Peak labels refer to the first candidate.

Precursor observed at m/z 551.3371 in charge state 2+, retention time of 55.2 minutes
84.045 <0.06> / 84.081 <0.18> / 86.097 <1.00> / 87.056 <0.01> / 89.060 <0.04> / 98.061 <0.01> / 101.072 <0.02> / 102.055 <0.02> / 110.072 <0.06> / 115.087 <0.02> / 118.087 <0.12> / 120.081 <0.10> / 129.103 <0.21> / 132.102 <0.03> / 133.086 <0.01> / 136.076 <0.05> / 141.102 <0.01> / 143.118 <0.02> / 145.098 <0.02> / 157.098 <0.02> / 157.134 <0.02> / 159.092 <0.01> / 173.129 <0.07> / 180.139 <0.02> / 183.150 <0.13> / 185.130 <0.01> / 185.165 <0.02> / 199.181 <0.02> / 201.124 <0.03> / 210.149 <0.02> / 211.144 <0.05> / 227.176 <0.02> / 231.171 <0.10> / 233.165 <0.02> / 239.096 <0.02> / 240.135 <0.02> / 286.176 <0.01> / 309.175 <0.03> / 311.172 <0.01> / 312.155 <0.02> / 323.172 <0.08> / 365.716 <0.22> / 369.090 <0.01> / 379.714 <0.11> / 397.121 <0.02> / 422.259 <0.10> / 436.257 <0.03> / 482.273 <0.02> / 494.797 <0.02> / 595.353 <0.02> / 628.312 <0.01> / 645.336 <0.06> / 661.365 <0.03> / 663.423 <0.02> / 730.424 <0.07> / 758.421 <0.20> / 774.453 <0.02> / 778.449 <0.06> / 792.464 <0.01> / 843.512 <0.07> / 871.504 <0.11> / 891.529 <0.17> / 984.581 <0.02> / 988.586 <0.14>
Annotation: y1 +V 118.09; y2 +L 231.17; y5 +RYI 663.42; y6 +D 778.45; y7 +L 891.53; y8 +P 988.59; y8^2+ 494.80; b2 +LP 211.14; b5 +LDR 595.35; b6 +Y 758.42; b6^2+ 379.71; b7 +I 871.50; b7^2+ 436.26; b8 +L 984.58; a2 183.15; a6 730.42; a7 843.51; int IL-CO 199.18; int IL 227.18; int PLDR 482.27; int PLDRY 645.34; imm(L/I) 86.10; imm(Y) 136.08
Candidate: LPLDRYILV
Confidence: 0.99
Not ruled out: none in contention
Mods: none
Formula: C53H88N12O13
Calculated monoisotopic mass: 1100.6594 Da
Mass error: +0.2 ppm
Bonds covered: 8 of 8
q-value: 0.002
Protein match: Bifunctional heparan sulfate N-deacetylase/N-sulfotransferase 1 (NDST1, P52848)
Measured neutral mass: 1100.660 Da
Order not fixed by the main ion series: none

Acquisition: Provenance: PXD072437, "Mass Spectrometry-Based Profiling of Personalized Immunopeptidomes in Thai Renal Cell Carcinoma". Source species: Homo sapiens. Sample conditions: material: kidney tumour tissue; clinical group: renal cell carcinoma; extract: HLA class I immunopeptides (W6/32 immunoprecipitation); fraction: 8. The samples were not digested with a protease. Data were collected on Q Exactive HF.